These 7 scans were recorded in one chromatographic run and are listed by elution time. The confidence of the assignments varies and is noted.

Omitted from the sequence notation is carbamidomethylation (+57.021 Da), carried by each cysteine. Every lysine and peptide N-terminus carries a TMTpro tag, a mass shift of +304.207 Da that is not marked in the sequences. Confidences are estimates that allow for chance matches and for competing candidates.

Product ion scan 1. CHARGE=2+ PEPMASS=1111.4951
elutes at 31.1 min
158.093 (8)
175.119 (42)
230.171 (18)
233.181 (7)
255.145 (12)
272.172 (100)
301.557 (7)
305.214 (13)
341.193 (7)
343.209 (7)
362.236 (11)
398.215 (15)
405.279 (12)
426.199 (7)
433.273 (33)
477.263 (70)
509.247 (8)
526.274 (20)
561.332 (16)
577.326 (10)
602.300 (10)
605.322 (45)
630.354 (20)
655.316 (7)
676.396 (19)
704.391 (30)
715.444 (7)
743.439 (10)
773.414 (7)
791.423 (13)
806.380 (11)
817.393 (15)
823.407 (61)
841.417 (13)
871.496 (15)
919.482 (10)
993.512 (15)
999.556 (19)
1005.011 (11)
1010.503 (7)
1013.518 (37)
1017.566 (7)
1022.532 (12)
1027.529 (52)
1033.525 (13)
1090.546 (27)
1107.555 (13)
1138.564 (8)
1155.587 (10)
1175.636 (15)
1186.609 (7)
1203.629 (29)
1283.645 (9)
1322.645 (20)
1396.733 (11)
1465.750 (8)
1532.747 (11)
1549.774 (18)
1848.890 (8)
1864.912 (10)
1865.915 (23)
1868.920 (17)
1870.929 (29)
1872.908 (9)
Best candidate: unassigned
Observed mass: 2220.976 Da

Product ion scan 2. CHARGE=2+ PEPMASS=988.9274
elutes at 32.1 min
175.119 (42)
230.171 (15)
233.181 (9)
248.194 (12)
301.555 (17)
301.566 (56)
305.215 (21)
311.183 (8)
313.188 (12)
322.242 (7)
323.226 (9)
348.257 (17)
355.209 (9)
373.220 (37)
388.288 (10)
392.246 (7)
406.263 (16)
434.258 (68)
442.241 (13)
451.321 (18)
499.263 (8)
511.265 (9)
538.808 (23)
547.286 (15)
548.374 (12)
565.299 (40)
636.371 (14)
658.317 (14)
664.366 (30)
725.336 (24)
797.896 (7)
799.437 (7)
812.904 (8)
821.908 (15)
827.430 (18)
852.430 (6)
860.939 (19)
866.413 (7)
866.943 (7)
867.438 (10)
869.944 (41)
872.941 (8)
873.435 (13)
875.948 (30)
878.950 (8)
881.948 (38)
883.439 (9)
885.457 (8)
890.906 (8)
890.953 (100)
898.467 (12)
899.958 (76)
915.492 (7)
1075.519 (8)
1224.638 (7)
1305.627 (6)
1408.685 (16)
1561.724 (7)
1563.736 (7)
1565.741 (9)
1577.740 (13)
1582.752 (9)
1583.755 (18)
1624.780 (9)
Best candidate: EMVYAS[Phospho]RESS[Phospho]PTR
Certainty: probable, 85%
Other contenders: EMVYASRES[Phospho]S[Phospho]PTR [outside chance, 10%]
Matched intensity: 31%; Organism: Mus musculus; Observed mass: 1975.840 Da
What each peak is for the first candidate:
175.119: y1
373.220: y3
434.258: b1
565.299: b2
664.366: b3
827.430: b4
898.467: b5
355.209: y3-18
442.241: y4-98
658.317: y6-98
547.286: b2-18
406.263: a1
636.371: a3
799.437: a4
305.215: cleaved tag

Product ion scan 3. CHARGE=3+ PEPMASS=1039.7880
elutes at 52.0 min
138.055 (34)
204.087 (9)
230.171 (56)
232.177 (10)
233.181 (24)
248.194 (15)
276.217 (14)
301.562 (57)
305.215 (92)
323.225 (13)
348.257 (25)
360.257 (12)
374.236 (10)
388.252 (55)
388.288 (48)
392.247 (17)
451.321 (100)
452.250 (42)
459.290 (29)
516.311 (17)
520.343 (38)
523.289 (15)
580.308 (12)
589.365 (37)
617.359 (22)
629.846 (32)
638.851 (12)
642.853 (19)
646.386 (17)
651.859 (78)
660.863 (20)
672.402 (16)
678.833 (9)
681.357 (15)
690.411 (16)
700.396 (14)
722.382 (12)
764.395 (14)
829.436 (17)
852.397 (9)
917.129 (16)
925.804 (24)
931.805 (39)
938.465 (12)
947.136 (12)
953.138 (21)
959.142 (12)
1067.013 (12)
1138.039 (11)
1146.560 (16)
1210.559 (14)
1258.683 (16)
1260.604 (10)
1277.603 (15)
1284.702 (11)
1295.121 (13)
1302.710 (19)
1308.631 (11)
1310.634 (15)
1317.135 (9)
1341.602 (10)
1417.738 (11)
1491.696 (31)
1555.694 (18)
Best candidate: unknown
Observed mass: 3116.342 Da

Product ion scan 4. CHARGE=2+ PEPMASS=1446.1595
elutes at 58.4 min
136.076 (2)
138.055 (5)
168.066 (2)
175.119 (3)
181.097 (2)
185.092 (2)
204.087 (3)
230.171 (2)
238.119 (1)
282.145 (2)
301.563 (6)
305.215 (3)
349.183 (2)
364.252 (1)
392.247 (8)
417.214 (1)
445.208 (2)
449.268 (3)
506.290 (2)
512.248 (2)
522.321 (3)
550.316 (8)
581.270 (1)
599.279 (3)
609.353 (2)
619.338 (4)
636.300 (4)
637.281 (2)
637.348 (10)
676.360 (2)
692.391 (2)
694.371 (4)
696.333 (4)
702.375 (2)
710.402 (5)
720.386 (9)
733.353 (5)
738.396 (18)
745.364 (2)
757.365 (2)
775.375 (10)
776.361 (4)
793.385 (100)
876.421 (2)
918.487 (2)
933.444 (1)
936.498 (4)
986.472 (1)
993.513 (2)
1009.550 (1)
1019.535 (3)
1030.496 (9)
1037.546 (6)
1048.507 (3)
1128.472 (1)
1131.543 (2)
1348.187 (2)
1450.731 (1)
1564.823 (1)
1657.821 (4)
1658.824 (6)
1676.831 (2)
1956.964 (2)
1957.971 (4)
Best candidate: no confident match
Observed mass: 2890.304 Da

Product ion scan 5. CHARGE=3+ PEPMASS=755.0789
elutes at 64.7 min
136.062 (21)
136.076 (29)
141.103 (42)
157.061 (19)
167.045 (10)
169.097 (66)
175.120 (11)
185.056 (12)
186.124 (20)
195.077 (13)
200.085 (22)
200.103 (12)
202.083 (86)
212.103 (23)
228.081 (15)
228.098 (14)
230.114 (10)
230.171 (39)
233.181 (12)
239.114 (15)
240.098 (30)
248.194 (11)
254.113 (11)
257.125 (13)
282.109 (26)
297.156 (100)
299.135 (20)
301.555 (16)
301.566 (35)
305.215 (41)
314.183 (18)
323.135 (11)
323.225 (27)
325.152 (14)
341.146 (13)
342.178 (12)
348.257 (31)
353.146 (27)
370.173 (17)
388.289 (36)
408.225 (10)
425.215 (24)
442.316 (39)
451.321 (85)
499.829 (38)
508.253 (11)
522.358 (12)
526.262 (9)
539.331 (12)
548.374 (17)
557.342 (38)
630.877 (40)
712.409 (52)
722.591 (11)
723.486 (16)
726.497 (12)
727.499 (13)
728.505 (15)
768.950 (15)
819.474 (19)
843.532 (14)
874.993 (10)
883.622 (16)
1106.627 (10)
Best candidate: unknown
Observed mass: 2262.215 Da

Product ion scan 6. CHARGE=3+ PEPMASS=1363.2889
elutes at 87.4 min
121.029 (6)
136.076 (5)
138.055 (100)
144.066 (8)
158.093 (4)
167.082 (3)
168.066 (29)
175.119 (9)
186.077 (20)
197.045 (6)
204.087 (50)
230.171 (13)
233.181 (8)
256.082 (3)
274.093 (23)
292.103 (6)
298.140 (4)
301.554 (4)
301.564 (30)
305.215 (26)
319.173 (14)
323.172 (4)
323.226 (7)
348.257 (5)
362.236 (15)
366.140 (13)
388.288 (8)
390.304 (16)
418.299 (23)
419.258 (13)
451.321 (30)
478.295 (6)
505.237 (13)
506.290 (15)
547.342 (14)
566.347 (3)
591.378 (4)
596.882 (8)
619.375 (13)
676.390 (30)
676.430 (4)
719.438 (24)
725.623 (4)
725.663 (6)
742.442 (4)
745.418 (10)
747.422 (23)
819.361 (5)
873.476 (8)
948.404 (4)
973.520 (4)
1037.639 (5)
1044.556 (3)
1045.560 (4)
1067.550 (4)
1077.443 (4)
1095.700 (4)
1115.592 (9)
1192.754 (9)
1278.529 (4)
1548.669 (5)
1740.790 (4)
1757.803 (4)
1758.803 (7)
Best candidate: no confident match
Observed mass: 4086.845 Da

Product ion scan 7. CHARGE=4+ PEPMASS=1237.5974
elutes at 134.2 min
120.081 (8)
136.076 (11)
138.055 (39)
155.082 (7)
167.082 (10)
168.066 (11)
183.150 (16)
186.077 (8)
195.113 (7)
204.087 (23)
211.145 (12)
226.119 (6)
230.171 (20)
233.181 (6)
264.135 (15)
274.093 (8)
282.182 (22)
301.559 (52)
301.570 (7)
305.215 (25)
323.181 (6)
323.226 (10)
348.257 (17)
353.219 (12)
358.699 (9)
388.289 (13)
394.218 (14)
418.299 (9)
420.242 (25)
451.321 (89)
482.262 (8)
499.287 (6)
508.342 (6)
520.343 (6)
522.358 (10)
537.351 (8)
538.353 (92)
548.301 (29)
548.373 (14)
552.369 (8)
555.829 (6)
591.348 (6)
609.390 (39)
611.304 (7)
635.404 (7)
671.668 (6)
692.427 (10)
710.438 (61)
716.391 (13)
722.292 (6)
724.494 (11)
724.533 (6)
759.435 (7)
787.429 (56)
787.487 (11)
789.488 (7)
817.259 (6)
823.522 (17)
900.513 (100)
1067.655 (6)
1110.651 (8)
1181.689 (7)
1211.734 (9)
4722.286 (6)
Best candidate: none found
Observed mass: 4946.360 Da

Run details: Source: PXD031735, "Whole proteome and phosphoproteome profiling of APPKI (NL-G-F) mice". The biological source of the sample is Mus musculus. Brain proteome and phosphoproteome of APP knock-in (NL-G-F) mice were profiled with TMT labelling and compared with wild type controls to understand molecular changes in amyloid pathology. Recorded for this sample: material: brain. Digestion: trypsin. Tandem mass spectra were obtained on Q Exactive HF by means of HCD fragmentation.